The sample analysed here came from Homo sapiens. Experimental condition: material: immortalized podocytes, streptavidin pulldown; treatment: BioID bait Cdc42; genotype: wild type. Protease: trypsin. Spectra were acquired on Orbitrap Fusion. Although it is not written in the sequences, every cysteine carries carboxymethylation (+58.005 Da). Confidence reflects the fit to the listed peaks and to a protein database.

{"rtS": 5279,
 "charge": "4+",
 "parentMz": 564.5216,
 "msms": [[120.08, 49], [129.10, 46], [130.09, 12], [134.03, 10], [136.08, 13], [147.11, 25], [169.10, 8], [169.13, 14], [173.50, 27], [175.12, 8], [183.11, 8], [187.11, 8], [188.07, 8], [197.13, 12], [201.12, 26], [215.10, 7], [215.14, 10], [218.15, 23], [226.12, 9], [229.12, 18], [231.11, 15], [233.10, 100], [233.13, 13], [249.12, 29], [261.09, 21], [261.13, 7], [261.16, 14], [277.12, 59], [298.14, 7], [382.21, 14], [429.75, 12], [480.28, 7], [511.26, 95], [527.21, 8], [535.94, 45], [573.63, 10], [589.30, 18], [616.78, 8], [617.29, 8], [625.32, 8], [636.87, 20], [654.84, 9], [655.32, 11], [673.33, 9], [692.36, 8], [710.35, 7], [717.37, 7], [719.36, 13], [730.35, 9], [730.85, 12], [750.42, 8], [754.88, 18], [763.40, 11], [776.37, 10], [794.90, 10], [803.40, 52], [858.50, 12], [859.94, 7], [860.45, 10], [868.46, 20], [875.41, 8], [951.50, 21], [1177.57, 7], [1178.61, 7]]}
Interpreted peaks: a2 233.10; y14 2+ 803.40; imm. F 120.08; y1-H2O 129.10; y14 3+ 535.94; y1 147.11; b2 261.09; y8 951.50; y13 2+ 754.88; y10-NH3 2+ 589.30; y2 261.16; y12 2+ 719.36; y1-NH3 130.09; a1 134.03; y15 3+ 573.63; y11 2+ 654.84; int PAEND 527.21; y15 2+ 859.94; y6 717.37; int PAE 298.14; y12-H2O 2+ 710.35
Peptide: CVFELPAENDKPHDVEINK (prob. 99%)
Elemental formula: C98H151N25O34S | Theoretical neutral mass: 2254.0576 Da | Error: -0.1 ppm | Intensity explained: 44% | Neutral mass: 2254.057 Da | Order taken from the database: C1-V2, F3-E4, N9-K11, P12-H13, D14-I17